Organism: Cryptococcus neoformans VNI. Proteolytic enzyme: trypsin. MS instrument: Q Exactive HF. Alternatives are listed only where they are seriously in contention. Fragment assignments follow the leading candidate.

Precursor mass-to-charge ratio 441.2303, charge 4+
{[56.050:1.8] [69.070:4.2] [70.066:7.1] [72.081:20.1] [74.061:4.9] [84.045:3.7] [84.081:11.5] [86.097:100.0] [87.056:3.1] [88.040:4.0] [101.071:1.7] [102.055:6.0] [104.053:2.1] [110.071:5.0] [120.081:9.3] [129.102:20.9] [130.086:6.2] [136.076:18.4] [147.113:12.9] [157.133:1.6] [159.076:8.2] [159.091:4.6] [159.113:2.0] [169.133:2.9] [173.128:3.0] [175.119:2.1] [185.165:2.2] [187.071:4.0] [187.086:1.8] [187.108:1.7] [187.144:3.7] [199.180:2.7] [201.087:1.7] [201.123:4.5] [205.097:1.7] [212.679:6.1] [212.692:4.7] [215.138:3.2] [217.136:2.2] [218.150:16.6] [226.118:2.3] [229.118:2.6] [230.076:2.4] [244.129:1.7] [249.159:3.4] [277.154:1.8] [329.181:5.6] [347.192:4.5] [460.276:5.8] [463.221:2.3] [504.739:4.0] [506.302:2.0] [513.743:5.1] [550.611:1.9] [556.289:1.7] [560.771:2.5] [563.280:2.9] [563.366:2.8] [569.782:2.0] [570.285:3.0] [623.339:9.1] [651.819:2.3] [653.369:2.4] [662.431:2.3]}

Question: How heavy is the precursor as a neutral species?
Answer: (m/z − 1.00728) × 4 = 1760.892 Da.

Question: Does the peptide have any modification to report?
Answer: Nope.

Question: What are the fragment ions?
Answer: 147.113 (y1) | 74.061 (y1^2) | 218.150 (y2) | 347.192 (y3) | 460.276 (y4) | 623.339 (y5) | 229.118 (b2) | 463.221 (b7^2) | 513.743 (b8^2) | 570.285 (b9^2) | 651.819 (b10^2) | 129.102 (y1-H2O) | 130.086 (y1-NH3) | 329.181 (y3-H2O) | 504.739 (b8-H2O^2) | 201.123 (a2) | 187.144 (int. TL-CO) | 201.087 (int. EA) | 215.138 (int. TL) | 244.129 (int. DK) | 249.159 (int. LY-CO) | 277.154 (int. LY) | 84.045 (E-H2O immonium) | 84.081 (K-NH3 immonium) | 86.097 (L/I immonium) | 88.040 (D immonium) | 102.055 (E immonium) | 104.053 (M immonium) | 110.071 (H immonium) | 136.076 (Y immonium)

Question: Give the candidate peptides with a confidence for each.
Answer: IDKHMYHTLYLEAK
Confidence: 0.99

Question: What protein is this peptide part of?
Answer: Ribosomal protein L19 (CNAG_04448, J9VSC8), residues 115 to 128.

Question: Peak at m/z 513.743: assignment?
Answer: The ion b8^2 gives the peak at m/z 513.743; it corresponds to the first 8 residues (IDKHMYHT), charge 2+.